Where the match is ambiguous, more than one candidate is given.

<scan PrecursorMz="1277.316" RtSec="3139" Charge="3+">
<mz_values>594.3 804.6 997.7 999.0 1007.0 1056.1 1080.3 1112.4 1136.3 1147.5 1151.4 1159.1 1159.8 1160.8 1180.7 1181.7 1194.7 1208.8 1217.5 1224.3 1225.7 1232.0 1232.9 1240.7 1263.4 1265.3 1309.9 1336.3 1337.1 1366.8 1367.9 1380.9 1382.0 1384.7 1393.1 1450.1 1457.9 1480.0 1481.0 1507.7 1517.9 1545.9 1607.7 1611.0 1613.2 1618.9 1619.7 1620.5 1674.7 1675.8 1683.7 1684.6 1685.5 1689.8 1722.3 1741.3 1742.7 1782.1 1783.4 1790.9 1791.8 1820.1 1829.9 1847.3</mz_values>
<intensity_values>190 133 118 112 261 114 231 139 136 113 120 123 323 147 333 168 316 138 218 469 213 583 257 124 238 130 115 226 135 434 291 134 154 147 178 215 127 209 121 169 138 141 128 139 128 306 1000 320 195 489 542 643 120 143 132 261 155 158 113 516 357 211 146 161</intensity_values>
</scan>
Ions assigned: none made
ID: unassigned

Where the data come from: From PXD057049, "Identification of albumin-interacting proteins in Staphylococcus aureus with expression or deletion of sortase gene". The analysed material came from Staphylococcus aureus. Cleaved with trypsin. How were the spectra acquired? On LTQ Orbitrap Elite, using CID. Low-resolution MS/MS; allow 0.5 m/z on fragment masses.